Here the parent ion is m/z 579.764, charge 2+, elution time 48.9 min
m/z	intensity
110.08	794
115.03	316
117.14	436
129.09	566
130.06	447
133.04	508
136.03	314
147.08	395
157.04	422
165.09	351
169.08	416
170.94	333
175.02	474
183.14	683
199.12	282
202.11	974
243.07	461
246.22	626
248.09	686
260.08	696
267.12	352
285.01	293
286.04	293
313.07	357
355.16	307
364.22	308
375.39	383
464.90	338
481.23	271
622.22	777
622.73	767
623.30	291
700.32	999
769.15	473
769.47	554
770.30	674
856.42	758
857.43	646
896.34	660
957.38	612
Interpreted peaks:
157.04: y1-H2O+
175.02: y1+
202.11: b2+
285.01: b3-H2O+
286.04: b3-NH3+
375.39: y3+
622.22: y5+
769.47: y6+
856.42: y7+
957.38: y8+
ID: SNTSFSC[+57.0215]ISR
Confidence in the match: high, 99%
Mods: carbamidomethylation on C7; Calculated monoisotopic mass: 1157.5135 Da; Cleavages seen: 6 of 9; Protein match: Keratin, type II cytoskeletal 2 epidermal (Krt2, Q3TTY5); Organism: Mus musculus; Neutral mass: 1157.513 Da; Order not fixed by the main ion series: S1-N2, S6-C7, I8-S9

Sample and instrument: The specimen is from Mus musculus. Digest: trypsin. Fragment tolerance: 0.5 m/z.